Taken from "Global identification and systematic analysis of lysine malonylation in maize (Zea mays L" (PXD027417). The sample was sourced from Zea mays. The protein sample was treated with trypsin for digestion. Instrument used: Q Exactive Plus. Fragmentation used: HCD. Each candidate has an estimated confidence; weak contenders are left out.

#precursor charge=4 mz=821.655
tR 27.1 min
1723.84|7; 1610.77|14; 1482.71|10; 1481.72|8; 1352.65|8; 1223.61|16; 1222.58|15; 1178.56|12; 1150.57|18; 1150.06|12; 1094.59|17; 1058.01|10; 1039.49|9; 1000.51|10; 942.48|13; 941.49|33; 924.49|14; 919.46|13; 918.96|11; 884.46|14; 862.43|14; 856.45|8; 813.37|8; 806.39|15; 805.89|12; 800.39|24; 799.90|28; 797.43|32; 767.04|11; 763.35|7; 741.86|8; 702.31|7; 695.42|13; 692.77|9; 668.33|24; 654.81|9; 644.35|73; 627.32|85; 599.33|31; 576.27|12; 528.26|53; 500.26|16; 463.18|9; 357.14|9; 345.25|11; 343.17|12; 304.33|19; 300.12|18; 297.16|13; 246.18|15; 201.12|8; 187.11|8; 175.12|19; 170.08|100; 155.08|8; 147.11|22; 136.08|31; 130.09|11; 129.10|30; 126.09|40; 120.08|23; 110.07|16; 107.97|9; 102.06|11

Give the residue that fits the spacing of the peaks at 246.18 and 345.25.
Peak-to-peak difference 99.07; matches valine (V), residue mass 99.07.

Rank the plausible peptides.
#1 RADGGAVK(mal)SGPSDYLIEEEEGLNDHNVVVK, firm

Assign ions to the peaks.
| m/z | ion |
|---|---|
| 147.11 | y1 |
| 246.18 | y2 |
| 345.25 | y3 |
| 695.42 | y6 |
| 924.49 | y8 |
| 1094.59 | y10 |
| 1223.61 | y11 |
| 1352.65 | y12 |
| 1481.72 | y13 |
| 1610.77 | y14 |
| 805.89 | y14^2 |
| 1723.84 | y15 |
| 862.43 | y15^2 |
| 918.96 | y16^2 |
| 1000.51 | y17^2 |
| 1058.01 | y18^2 |
| 1150.06 | y20^2 |
| 767.04 | y20^3 |
| 1178.56 | y21^2 |
| 919.46 | y24^3 |
| 343.17 | b3 |
| 528.26 | b6 |
| 627.32 | b7 |
| 129.10 | y1-H2O |
| 130.09 | y1-NH3 |
| 668.33 | y12-NH3^2 |
| 576.27 | b12-H2O^2 |
| 500.26 | a6 |
| 599.33 | a7 |
| 155.08 | internal GP |
| 300.12 | internal PSD |
| 357.14 | internal GPSD |
| 463.18 | internal PSDY |
| 102.06 | Imm-E |
| 110.07 | Imm-H |
| 136.08 | Imm-Y |
| 806.39 | y14^2 iso1 |
| 1150.57 | y20^2 iso1 |
| 1482.71 | y13 iso1 |